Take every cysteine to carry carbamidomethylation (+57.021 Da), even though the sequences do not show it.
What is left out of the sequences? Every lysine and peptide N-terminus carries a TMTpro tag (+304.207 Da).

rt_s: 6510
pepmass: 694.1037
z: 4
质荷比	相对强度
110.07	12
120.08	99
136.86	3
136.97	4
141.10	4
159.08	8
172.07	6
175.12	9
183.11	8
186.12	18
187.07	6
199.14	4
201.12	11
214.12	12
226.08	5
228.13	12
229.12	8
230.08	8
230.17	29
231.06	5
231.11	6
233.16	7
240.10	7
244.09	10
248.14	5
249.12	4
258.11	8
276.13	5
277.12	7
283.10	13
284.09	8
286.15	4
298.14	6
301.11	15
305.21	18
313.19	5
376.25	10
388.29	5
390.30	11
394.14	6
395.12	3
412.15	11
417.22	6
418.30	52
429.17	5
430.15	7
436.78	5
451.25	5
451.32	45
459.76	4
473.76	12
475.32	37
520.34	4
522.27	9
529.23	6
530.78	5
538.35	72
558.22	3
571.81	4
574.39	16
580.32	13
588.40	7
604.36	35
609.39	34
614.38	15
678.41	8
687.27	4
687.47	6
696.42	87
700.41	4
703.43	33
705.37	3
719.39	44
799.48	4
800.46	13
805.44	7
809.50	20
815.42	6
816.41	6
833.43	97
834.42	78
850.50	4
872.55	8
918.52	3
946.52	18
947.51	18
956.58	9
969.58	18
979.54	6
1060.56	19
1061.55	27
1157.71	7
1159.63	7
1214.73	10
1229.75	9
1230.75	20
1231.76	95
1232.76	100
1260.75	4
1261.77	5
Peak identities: 451.32 = y1+ +K | 614.38 = y2+ +Y | 800.46 = y3+ +W | 376.25 = b1+ +A | 475.32 = b2+ +V | 574.39 = b3+ +V | 703.43 = b4+ +E | 850.50 = b5+ +F | 979.54 = b6+ +E | 110.07 = imm(H) | 120.08 = imm(F) | 305.21 = whole tag
Leading candidate: AVVEFEVNEDDVDAHWYK
Est. probability: 99%
Competing matches: n/a
Error: -1.3 ppm
Bonds covered: 9 of 17
Source protein: Titin (TTN, Q8WZ42)
Protein positions: 3164-3181
Taxon: Homo sapiens
Another precursor seems to contribute: LGEDNINVVEGNEQFISASK/4 at m/z 693.62, with 538.35 = y2+ | 604.36 = b3+ | 609.39 = y3+ | 696.42 = y4+ | 719.39 = b4+ | 809.50 = y5+ | 833.43 = b5+ | 946.52 = b6+ | 956.58 = y6+ | 1060.56 = b7+ | 1159.63 = b8+

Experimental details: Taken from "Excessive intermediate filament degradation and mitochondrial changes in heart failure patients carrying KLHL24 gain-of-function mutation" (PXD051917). The sample originates from Homo sapiens. The digesting enzyme was trypsin. The spectra come from Orbitrap Exploris 480, and fragmentation was by HCD.